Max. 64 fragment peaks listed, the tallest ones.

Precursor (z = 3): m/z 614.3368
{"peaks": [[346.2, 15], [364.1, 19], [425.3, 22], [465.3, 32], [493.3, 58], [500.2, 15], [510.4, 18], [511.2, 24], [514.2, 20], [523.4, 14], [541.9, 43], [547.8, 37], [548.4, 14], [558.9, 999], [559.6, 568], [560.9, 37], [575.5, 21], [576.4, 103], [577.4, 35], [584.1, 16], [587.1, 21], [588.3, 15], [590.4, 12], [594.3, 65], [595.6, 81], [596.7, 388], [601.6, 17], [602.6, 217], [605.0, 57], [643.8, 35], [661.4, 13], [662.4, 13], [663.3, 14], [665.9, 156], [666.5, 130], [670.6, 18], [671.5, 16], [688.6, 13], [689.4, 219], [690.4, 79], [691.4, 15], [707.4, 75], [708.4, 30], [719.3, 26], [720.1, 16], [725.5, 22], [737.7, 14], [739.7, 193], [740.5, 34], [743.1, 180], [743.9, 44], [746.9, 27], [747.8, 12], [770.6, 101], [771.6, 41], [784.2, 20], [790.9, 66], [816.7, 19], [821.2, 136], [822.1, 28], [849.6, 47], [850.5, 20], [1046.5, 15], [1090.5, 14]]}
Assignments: 849.6 y7, 425.3 y7²⁺, 558.9 y10²⁺ +PGL, 665.9 y12²⁺ +TI, 739.7 y13²⁺ +F, 821.2 y14²⁺ +Y, 511.2 b4, 725.5 b6 +TI, 594.3 b5-H2O, 707.4 b6-H2O, 708.4 b6-H2O+i, 850.5 y7+i
Hits: {"EAYFTIPGLPHDVLLR": "90%"}
Chemical formula: C87H133N21O23 | Error: +0.1 ppm | Source protein: RNB domain-containing protein (CHLRE_03g208100v5, A0A2K3DYW2) | Location: 199-214 | Organism: Chlamydomonas reinhardtii | Precursor neutral mass: 1839.989 Da | Residues whose order the peaks leave open: E1-A2, T5-I6, P7-L9, P10-R16

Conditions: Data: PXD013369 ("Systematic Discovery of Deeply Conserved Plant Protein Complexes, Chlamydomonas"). Taxon: Chlamydomonas reinhardtii. Sample details: run type: fraction series; strain: UTEX 2337 (cell wall-less); material: whole cells; extract: nuclear extract (CelLytic PN kit); method: size exclusion fractionation (BioSep-SEC-s4000), Orbitrap Fusion; fraction: 27. The sample was digested using trypsin. Low-resolution MS/MS; allow 0.5 m/z on fragment masses.